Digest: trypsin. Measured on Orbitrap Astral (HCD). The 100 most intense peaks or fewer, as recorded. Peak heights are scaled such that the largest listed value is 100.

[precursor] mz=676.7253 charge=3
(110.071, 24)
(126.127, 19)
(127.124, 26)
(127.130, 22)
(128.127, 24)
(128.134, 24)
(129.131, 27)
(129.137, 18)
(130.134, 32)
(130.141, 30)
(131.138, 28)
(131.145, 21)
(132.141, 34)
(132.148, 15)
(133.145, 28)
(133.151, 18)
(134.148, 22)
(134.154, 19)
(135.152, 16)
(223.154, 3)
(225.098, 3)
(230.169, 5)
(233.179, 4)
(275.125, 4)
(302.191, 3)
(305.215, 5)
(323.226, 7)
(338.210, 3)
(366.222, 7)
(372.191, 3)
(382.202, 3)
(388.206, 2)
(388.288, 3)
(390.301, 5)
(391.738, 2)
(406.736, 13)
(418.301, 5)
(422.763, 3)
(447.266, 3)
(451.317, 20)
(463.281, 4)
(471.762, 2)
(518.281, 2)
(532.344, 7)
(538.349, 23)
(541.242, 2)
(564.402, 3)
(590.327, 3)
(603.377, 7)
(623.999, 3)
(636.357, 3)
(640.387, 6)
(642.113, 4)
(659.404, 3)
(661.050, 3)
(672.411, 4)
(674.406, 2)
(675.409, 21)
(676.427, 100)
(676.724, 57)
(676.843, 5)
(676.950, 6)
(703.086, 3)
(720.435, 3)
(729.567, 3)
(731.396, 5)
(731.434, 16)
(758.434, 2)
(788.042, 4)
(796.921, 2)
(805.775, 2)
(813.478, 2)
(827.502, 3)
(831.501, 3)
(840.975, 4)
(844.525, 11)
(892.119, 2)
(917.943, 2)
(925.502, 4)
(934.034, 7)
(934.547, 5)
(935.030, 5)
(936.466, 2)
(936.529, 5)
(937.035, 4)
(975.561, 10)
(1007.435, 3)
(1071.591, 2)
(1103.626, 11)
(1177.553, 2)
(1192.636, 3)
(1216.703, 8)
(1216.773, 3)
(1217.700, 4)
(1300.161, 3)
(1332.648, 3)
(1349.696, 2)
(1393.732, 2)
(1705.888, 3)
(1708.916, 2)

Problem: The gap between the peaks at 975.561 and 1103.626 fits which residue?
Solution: Spacing 128.065 -> glutamine (Q), residue mass 128.059.

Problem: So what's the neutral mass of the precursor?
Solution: 2027.154 Da, calculated as (m/z − 1.00728) × 3.

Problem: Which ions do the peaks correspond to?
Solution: {"676.724": "p^3+", "132.141": "tag reporter", "130.134": "tag reporter", "130.141": "tag reporter", "133.145": "tag reporter", "131.138": "tag reporter", "129.131": "tag reporter", "127.124": "tag reporter", "128.134": "tag reporter", "110.071": "immonium H", "128.127": "tag reporter", "538.349": "y2", "127.130": "tag reporter", "134.148": "tag reporter", "131.145": "tag reporter", "451.317": "y1", "126.127": "tag reporter", "134.154": "tag reporter", "133.151": "tag reporter", "129.137": "tag reporter", "731.434": "b4", "135.152": "tag reporter", "132.148": "tag reporter", "406.736": "y4^2+", "844.525": "b5", "1103.626": "b7", "975.561": "b6", "1216.703": "b8", "532.344": "b2", "603.377": "b3", "390.301": "a1", "418.301": "b1", "305.215": "cleaved tag", "463.281": "y5^2+", "1217.700": "b8 isotope", "275.125": "internal HH", "225.098": "internal HS", "338.210": "y3^2+", "827.502": "b5-NH3", "796.921": "y11-H2O^2+"}

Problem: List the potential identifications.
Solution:
1. [+304.2071]-INAQIMQLHHSK[+304.2071] | 99%

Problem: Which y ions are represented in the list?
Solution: y1, y2, y3, y4 and y5.